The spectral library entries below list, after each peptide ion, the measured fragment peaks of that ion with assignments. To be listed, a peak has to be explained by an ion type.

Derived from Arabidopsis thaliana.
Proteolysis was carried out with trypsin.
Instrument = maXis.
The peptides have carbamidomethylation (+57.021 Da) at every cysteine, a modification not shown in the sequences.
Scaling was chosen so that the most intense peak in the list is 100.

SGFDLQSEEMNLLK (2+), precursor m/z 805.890
243.169  7 "y2-NH3"
292.130  9 "b3"
320.122  9 "int. GFD"
373.280  7 "y3"
407.156  43 "b4"
487.323  12 "y4"
492.244  22 "a5"
502.233  18 "b5-H2O"
520.242  14 "b5"
618.365  9 "y5"
630.282  10 "b6-H2O"
747.409  11 "y6"
876.449  19 "y7"
945.467  11 "y8-H2O"
963.480  100 "y8"
1074.515  14 "y9-NH3"
1091.538  53 "y9"
1204.616  8 "y10"
1302.617  6 "y11-NH3"
1319.651  14 "y11"
P(correct): 0.99

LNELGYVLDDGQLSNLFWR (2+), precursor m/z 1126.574
357.174  24 "b3"
361.196  58 "y2"
470.257  25 "b4"
508.264  86 "y3"
673.315  41 "b6-NH3"
735.393  42 "y5"
772.384  63 "b7-NH3"
789.410  80 "b7"
822.422  100 "y6"
902.486  25 "b8"
935.519  39 "y7"
1117.564  83 "precursor-H2O²⁺"
1120.575  58 "y9"
1235.602  33 "y10"
1350.649  99 "y11"
1430.704  43 "b13"
1562.818  80 "y13"
1725.863  26 "y14"
P(correct): 0.99